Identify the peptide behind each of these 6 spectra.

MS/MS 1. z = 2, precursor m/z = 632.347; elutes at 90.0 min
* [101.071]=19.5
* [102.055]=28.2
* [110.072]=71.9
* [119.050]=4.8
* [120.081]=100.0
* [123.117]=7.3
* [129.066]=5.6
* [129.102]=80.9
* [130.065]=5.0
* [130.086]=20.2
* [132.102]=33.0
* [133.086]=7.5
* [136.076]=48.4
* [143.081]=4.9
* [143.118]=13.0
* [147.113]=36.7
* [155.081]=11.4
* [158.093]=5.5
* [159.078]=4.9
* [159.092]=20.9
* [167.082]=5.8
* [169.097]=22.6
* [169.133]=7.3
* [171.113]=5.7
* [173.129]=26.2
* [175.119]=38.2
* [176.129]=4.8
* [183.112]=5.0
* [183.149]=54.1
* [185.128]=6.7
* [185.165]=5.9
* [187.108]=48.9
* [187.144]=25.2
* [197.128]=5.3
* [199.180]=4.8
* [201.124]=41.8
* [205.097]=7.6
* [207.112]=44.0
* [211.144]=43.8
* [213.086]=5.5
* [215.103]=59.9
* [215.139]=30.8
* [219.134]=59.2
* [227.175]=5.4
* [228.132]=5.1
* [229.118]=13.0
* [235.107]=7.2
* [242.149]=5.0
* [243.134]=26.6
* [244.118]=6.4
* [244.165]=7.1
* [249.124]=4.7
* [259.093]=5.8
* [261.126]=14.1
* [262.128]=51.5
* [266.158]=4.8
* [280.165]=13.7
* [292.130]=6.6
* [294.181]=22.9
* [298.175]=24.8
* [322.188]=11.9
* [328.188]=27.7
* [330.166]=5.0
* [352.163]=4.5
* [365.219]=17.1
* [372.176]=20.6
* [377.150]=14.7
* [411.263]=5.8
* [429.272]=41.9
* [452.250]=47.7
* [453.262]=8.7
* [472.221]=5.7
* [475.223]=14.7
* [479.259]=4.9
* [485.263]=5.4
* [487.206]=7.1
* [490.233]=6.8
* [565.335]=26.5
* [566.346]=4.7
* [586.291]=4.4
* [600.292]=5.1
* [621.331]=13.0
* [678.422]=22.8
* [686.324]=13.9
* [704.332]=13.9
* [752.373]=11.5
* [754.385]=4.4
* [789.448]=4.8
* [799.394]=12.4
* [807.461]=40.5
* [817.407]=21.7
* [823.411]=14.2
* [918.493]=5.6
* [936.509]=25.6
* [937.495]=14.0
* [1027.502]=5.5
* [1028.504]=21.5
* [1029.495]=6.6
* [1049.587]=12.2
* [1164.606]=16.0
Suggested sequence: VDLEELISAFK (99%)
Peak assignments: 102.055 is imm(E), 120.081 is imm(F), 129.102 is y1-H2O, 130.086 is y1-NH3, 147.113 is y1, 187.108 is a2, 215.103 is b2, 294.181 is y2, 328.188 is b3, 365.219 is y3, 372.176 is internal LEE, 452.250 is y4, 485.263 is internal LEEL, 487.206 is internal DLEE, 565.335 is y5, 678.422 is y6, 789.448 is y7-H2O, 807.461 is y7, 918.493 is y8-H2O, 936.509 is y8, 1049.587 is y9, 1164.606 is y10

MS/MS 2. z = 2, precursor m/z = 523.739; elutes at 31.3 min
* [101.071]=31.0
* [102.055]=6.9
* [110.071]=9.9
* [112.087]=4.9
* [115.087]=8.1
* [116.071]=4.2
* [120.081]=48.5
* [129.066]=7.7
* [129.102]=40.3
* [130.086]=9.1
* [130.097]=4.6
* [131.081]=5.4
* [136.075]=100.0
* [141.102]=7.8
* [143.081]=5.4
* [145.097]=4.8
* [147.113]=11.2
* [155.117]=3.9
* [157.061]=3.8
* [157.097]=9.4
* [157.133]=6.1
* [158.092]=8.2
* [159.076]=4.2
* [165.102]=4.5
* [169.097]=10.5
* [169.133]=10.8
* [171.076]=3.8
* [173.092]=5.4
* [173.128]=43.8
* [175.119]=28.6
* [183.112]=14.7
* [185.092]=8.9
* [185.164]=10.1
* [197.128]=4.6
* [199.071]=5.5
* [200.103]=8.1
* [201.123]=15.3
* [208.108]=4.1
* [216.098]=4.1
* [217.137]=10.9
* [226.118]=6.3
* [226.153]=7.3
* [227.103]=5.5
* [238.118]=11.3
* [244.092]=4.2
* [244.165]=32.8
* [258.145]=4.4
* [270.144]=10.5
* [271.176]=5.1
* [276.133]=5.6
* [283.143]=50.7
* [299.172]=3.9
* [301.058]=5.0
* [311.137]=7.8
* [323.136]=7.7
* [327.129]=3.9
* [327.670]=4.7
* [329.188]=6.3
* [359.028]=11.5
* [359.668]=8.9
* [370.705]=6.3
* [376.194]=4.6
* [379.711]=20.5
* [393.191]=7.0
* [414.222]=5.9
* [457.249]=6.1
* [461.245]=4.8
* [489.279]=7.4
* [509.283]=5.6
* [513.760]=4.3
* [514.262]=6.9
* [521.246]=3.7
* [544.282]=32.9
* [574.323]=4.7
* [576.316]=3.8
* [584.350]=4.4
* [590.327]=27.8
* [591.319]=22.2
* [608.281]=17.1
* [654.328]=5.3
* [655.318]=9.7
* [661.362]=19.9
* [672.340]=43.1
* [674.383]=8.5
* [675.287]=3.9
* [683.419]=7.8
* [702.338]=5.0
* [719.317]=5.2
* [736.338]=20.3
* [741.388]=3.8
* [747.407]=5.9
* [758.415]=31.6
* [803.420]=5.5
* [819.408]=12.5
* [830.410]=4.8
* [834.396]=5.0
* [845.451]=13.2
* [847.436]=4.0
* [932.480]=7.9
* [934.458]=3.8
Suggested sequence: YFQSQAM[+15.9949]R (99%)
Peak assignments: 101.071 is imm(Q), 112.087 is imm(R-NH3), 120.081 is imm(F), 136.075 is imm(Y), 158.092 is y1-NH3, 175.119 is y1, 283.143 is a2, 311.137 is b2, 359.668 is y6-H2O²⁺, 393.191 is y3, 457.249 is y4-CH4SO, 521.246 is y4, 544.282 is y5-CH4SO, 608.281 is y5, 672.340 is y6-CH4SO, 719.317 is y6-NH3, 736.338 is y6, 819.408 is y7-CH4SO

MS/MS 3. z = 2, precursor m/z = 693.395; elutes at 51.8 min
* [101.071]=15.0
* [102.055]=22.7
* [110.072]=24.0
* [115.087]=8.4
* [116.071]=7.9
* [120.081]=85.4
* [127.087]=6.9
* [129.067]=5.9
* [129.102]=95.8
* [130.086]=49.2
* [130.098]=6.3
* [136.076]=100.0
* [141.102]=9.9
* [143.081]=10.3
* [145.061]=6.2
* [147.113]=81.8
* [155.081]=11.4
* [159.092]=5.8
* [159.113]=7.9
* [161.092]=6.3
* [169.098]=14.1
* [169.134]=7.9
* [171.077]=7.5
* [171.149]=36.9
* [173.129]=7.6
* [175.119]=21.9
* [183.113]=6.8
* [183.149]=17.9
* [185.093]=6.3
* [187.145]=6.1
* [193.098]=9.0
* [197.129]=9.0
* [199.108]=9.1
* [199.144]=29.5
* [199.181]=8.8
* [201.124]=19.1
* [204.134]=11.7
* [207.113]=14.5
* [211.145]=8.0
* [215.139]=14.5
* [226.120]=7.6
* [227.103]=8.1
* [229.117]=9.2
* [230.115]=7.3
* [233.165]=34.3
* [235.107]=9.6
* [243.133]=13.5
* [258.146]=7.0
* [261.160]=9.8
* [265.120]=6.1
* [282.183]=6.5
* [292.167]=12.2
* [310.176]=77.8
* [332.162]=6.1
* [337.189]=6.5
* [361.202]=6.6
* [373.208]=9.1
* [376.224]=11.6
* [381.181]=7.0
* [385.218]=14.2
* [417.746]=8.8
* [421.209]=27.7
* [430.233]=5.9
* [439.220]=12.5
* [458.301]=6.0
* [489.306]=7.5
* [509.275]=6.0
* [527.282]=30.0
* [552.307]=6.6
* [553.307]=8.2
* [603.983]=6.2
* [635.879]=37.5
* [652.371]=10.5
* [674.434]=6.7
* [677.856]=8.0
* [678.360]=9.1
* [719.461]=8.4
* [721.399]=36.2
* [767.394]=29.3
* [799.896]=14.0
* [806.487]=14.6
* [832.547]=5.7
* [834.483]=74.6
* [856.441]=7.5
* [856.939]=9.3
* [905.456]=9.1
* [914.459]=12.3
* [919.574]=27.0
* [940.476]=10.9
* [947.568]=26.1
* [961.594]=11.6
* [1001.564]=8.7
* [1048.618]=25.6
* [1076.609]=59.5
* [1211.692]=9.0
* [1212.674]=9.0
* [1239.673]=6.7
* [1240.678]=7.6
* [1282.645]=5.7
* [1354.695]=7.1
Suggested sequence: DLRPAPALIEYK (99%)
Peak assignments: 102.055 is imm(E), 129.102 is y1-H2O, 130.086 is y1-NH3, 136.076 is imm(Y), 147.113 is y1, 201.124 is a2, 229.117 is b2, 282.183 is internal PAL, 292.167 is y2-H2O, 310.176 is y2, 337.189 is internal PAPA, 361.202 is b7²⁺, 385.218 is b3, 417.746 is b8²⁺, 421.209 is y3-H2O, 439.220 is y3, 552.307 is y4, 553.307 is b5, 635.879 is y11²⁺, 721.399 is b7, 806.487 is a8, 834.483 is b8, 919.574 is a9, 947.568 is b9, 1001.564 is y9, 1048.618 is a10, 1076.609 is b10, 1239.673 is b11, 1240.678 is b11 M+1

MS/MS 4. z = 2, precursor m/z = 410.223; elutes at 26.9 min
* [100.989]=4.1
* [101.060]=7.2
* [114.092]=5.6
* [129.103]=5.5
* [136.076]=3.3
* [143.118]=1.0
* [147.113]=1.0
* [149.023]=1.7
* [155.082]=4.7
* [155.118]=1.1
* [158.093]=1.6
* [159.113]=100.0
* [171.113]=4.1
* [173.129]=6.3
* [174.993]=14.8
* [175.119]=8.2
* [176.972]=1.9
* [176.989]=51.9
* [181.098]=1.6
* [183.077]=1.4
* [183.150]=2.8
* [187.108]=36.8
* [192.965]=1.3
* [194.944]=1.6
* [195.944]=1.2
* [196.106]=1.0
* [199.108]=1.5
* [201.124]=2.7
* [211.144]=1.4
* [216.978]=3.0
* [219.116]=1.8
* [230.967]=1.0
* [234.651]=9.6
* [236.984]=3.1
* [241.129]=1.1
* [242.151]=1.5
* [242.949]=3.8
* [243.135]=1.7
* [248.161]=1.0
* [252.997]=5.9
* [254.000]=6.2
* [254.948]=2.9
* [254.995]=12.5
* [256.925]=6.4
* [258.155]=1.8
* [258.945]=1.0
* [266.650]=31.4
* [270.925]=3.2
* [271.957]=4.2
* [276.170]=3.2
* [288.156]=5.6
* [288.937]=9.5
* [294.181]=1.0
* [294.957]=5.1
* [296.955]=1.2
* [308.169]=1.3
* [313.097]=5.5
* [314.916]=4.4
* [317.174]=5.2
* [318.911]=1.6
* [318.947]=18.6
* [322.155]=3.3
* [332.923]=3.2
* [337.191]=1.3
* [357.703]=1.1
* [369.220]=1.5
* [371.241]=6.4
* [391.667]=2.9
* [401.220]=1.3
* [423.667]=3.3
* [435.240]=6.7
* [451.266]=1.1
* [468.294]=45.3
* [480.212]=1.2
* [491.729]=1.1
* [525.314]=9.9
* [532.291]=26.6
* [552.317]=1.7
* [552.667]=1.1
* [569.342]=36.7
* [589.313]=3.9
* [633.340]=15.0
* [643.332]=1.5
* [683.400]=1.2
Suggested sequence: SVTPIM[+15.9949]R (98%)
Peak assignments: 158.093 is y1-NH3, 159.113 is a2, 175.119 is y1, 187.108 is b2, 234.651 is y4-CH4SO²⁺, 258.155 is y2-CH4SO, 266.650 is y4²⁺, 288.156 is b3, 308.169 is y5-H2O²⁺, 317.174 is y5²⁺, 322.155 is y2, 357.703 is y6-H2O²⁺, 371.241 is y3-CH4SO, 401.220 is precursor-H2O²⁺, 435.240 is y3, 468.294 is y4-CH4SO, 532.291 is y4, 569.342 is y5-CH4SO, 633.340 is y5

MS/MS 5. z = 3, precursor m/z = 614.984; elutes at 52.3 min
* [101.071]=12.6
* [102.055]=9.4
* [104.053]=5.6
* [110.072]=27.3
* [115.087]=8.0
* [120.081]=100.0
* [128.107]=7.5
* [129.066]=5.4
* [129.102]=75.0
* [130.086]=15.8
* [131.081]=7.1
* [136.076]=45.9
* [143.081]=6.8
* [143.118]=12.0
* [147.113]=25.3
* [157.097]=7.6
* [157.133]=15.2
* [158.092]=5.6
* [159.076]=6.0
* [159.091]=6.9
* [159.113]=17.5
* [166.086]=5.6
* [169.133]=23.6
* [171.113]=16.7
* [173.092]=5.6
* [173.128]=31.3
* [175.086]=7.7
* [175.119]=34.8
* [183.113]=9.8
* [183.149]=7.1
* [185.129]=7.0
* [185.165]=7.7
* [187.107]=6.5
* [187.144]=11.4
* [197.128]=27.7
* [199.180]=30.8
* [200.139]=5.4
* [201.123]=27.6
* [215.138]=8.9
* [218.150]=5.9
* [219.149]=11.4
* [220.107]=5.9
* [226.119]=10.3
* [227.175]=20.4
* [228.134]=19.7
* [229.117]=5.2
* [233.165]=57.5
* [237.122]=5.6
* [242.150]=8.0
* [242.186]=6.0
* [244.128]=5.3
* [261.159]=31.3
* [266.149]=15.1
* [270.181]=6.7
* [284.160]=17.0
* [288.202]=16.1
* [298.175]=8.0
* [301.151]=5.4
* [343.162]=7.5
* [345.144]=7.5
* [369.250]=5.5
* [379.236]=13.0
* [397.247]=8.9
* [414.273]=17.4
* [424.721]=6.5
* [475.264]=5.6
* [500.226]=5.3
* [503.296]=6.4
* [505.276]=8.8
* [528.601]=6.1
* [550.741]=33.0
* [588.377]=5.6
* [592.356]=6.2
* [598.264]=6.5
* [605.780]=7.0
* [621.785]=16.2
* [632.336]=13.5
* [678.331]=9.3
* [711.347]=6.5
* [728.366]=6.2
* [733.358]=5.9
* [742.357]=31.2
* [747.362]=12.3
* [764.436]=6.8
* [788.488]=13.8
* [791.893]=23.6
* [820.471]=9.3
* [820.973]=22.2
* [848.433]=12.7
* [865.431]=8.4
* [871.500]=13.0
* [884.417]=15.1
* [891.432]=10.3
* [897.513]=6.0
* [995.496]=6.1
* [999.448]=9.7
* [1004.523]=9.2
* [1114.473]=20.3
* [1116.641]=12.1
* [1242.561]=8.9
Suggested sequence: LFVGALKDDHDEQSIR (99%)
Peak assignments: 101.071 is imm(Q), 102.055 is imm(E), 110.072 is imm(H), 120.081 is imm(F), 158.092 is y1-NH3, 175.119 is y1, 228.134 is internal VGA, 233.165 is a2, 242.150 is internal GAL, 261.159 is b2, 288.202 is y2, 500.226 is y8²⁺, 503.296 is y4, 621.785 is y10²⁺, 632.336 is y5, 678.331 is y11²⁺, 733.358 is y13-H2O²⁺, 742.357 is y13²⁺, 747.362 is y6, 791.893 is y14²⁺, 865.431 is y15²⁺, 884.417 is y7, 999.448 is y8, 1114.473 is y9, 1242.561 is y10

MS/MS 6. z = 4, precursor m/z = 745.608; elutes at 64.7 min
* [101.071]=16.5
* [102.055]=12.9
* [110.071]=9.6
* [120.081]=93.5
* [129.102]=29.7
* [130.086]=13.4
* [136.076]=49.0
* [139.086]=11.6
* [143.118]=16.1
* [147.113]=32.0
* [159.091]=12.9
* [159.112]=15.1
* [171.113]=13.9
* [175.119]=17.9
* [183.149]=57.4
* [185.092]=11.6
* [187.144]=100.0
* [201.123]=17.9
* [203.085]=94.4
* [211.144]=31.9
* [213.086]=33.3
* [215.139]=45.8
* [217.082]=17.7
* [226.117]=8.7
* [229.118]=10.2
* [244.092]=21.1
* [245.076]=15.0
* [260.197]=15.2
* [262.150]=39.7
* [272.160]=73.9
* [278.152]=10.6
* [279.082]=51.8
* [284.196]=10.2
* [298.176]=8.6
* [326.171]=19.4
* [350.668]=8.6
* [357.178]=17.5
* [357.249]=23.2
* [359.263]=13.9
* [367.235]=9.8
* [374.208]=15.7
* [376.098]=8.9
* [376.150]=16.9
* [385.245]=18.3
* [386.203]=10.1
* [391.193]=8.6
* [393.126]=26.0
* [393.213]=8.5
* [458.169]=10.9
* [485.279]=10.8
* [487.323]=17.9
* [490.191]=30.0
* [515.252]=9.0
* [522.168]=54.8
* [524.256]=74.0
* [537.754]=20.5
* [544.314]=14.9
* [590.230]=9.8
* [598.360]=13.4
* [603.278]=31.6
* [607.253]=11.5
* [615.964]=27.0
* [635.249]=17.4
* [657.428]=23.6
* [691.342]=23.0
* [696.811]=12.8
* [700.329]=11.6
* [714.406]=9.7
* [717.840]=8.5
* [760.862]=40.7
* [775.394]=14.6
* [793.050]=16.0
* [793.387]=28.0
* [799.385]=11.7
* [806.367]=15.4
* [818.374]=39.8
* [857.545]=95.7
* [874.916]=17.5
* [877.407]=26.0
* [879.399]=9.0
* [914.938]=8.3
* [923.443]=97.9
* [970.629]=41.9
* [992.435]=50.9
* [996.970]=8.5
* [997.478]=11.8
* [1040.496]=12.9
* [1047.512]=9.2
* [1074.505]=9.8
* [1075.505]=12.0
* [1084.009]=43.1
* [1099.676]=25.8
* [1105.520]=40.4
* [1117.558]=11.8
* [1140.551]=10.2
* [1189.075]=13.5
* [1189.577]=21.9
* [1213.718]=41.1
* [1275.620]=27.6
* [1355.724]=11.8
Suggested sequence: LPDYNPISSFPIDKETDERELEESR (99%)
Peak assignments: 102.055 is imm(E), 120.081 is imm(F), 136.076 is imm(Y), 175.119 is y1, 183.149 is a2, 211.144 is b2, 262.150 is y2, 298.176 is a3, 326.171 is b3, 376.150 is internal PDY, 391.193 is y3, 490.191 is internal PDYN, 515.252 is y8-H2O²⁺, 524.256 is y8²⁺, 603.278 is b5, 615.964 is y15³⁺, 696.811 is y11²⁺, 700.329 is b6, 760.862 is y12²⁺, 793.050 is y20³⁺, 793.387 is y20³⁺ M+1, 818.374 is y13²⁺, 874.916 is y14²⁺, 914.938 is y15-NH3²⁺, 923.443 is y15²⁺, 996.970 is y16²⁺, 997.478 is y16²⁺ M+1, 1040.496 is y17²⁺, 1047.512 is y8, 1075.505 is y18-NH3²⁺, 1084.009 is y18²⁺, 1140.551 is y19²⁺, 1189.075 is y20²⁺, 1189.577 is y20²⁺ M+1

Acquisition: Taxonomy: Drosophila melanogaster. The proteins underwent trypsin digestion. Run on Q Exactive, fragmented with HCD.